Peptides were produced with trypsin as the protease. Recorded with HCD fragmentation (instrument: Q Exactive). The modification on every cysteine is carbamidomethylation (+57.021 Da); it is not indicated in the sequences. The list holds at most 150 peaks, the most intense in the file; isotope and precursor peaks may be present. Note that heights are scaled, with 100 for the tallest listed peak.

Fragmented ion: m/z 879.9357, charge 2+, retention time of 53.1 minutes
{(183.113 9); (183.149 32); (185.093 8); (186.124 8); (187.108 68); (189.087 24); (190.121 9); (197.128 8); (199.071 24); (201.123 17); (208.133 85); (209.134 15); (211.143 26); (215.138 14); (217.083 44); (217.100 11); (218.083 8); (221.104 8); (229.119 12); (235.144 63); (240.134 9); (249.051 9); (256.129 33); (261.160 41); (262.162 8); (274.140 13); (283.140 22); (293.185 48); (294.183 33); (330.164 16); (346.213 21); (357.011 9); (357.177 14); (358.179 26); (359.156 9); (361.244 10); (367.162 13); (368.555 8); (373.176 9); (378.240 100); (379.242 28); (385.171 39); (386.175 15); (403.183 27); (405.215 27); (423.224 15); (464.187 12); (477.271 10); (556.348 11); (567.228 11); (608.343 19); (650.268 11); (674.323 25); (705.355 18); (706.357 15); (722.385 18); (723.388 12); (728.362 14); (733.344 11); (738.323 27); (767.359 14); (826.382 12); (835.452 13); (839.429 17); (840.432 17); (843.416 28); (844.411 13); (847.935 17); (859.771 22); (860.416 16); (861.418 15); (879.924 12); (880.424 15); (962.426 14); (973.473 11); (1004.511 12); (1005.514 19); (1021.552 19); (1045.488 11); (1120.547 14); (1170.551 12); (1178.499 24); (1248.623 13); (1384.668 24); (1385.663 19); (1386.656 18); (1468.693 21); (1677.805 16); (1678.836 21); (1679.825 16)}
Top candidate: PIM[Oxidation]HQDWLNGKEFK
Probability: 99%
Alternatives: none close
Molecular formula: C80H119N21O22S
Mass error: +0.5 ppm
Explained intensity: 24%
Bond coverage: 8 of 13
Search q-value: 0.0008
Neutral mass: 1757.857 Da
Termini: one end was not made by the enzyme
Stretches of unproven order: P1-I2, H4-D6, G10-K11, F13-K14
Fragment assignments: y2 = 294.183; y3 = 423.224; y5 = 608.343; y6 = 722.385; y7 = 835.452; y8 = 1021.552; b2 = 211.143; b3 = 358.179; b6 = 738.323; b12++ = 733.344; y3-H2O = 405.215; y6-NH3 = 705.355; y8-NH3 = 1004.511; y11-NH3 = 1384.668; b6-CH4SO = 674.323; a2 = 183.149; parent-CH4SO++ = 847.935; int HQDW = 567.228; y6-NH3 iso1 = 706.357; y6 iso1 = 723.388; y11-NH3 iso1 = 1385.663; y11-NH3 iso2 = 1386.656